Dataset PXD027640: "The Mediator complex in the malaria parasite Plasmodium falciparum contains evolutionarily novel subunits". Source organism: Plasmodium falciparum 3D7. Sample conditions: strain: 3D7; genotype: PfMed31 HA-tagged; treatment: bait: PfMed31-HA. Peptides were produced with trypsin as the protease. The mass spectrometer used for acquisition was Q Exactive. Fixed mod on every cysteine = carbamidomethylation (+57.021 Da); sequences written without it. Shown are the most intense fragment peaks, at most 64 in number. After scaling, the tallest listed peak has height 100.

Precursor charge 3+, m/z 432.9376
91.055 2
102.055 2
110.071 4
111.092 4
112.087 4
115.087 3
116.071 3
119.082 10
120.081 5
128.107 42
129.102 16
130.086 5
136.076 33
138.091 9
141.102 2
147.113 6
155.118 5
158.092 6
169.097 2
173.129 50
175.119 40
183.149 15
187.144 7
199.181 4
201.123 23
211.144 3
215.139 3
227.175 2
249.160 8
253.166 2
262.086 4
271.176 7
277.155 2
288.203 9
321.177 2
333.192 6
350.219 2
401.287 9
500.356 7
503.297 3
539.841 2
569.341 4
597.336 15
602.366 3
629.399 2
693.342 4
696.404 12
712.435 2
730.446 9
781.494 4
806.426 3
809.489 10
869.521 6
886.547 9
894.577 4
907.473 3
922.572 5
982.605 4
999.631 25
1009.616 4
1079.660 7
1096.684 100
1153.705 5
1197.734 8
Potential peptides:
1. VTPIRTEVIIR [99%]
Modified residues: none
Mass error: -1.2 ppm
Bond coverage: 10 of 10
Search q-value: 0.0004
Precursor neutral mass: 1295.791 Da
Stretches of unproven order: none
Fragment annotation: 175.119 [y1]; 288.203 [y2]; 401.287 [y3]; 500.356 [y4]; 629.399 [y5]; 730.446 [y6]; 886.547 [y7]; 999.631 [y8]; 1096.684 [y9]; 1197.734 [y10]; 201.123 [b2]; 158.092 [y1-NH3]; 271.176 [y2-NH3]; 712.435 [y6-H2O]; 869.521 [y7-NH3]; 982.605 [y8-NH3]; 1079.660 [y9-NH3]; 539.841 [y9-H2O²⁺]; 173.129 [a2]; 183.149 [int PI-CO]; 199.181 [int II-CO]; 211.144 [int PI]; 227.175 [int II]; 597.336 [int PIRTE]; 696.404 [int PIRTEV]; 102.055 [imm. E]; 112.087 [imm. R-NH3]